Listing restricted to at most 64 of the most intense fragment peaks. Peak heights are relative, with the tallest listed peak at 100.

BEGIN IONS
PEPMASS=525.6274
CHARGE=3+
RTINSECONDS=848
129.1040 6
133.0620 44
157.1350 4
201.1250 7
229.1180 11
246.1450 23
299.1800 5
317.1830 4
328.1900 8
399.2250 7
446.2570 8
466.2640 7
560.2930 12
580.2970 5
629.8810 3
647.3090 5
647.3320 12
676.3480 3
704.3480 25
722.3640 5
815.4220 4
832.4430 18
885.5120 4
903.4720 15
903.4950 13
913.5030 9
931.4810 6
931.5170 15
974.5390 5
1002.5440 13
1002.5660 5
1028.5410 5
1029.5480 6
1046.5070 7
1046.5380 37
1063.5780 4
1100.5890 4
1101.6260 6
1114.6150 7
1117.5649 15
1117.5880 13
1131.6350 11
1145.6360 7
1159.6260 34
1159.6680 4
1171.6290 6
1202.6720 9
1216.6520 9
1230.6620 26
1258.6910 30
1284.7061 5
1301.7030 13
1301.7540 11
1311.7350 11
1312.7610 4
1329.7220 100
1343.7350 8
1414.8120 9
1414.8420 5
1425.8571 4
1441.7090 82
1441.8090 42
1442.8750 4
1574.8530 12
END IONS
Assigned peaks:
* 133.0620 = y1 +N
* 246.1450 = y2 +I
* 317.1830 = y3 +A
* 299.1800 = b3 +RAA
* 446.2570 = b4 +F
* 560.2930 = b5 +N
* 647.3320 = b6 +S
* 704.3480 = b7 +G
* 832.4430 = b8 +K
* 931.5170 = b9 +V
* 466.2640 = b9^2
* 1046.5380 = b10 +D
* 1159.6260 = b11 +I
* 1258.6910 = b12 +V
* 1329.7220 = b13 +A
* 229.1180 = y2-NH3
* 399.2250 = y4-NH3
* 815.4220 = b8-NH3
* 913.5030 = b9-H2O
* 1028.5410 = b10-H2O
* 1311.7350 = b13-H2O
* 1131.6350 = a11
* 1029.5480 = b10-H2O M+1
Interpretation: RAAFNSGKVDIVAIN (confidence 0.99)
Calculated monoisotopic mass: 1573.8576 Da
Precursor error: +1.7 ppm
Backbone bonds with an ion: 12 of 14
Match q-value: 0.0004

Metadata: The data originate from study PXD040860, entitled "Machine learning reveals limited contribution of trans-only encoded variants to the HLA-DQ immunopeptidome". Source species: Homo sapiens. The peptides went into the measurement without being digested by a protease. The measurements were made on TripleTOF 5600.